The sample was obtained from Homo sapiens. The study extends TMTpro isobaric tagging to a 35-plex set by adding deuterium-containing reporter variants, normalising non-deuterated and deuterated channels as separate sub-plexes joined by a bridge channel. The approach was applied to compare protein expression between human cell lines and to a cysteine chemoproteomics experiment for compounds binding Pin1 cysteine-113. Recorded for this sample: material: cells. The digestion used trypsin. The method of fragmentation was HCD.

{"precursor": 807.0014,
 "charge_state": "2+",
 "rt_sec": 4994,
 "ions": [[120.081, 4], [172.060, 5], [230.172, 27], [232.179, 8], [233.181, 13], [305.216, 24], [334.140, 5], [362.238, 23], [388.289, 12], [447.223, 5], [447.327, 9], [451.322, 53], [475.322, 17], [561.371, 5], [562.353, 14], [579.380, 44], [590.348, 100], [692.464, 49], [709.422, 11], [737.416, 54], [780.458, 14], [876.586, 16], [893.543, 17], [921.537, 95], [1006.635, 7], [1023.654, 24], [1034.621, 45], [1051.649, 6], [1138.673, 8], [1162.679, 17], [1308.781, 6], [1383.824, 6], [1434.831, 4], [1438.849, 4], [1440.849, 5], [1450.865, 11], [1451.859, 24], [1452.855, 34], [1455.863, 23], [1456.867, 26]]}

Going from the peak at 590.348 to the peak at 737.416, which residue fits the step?
Taking the difference yields 147.068, in agreement with phenylalanine (F), residue mass 147.068.

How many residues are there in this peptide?
Number of residues: 9.

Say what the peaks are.
451.322: y1 +K[TMTpro]
579.380: y2 +Q
692.464: y3 +L
876.586: y5 +AL
1023.654: y6 +F
1138.673: y7 +D
362.238: b1 +[TMTpro]-G
475.322: b2 +L
590.348: b3 +D
737.416: b4 +F
921.537: b6 +AL
1034.621: b7 +L
1162.679: b8 +Q
561.371: y2-H2O
1006.635: y6-NH3
447.327: a2
562.353: a3
709.422: a4
893.543: a6
334.140: DFA internal
447.223: LDFA internal
120.081: Imm-F
305.216: intact tag

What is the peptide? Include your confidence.
[TMTpro]-GLDFALLQK[TMTpro] [99%]

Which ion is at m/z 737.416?
m/z 737.416 = b4; the first 4 residues (GLDF), charge 1+.

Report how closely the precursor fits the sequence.
By calculation the m/z is 806.9995, which means an error of +2.3 ppm.

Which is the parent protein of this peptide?
Protein Red (IK, Q13123), residues 165 to 173.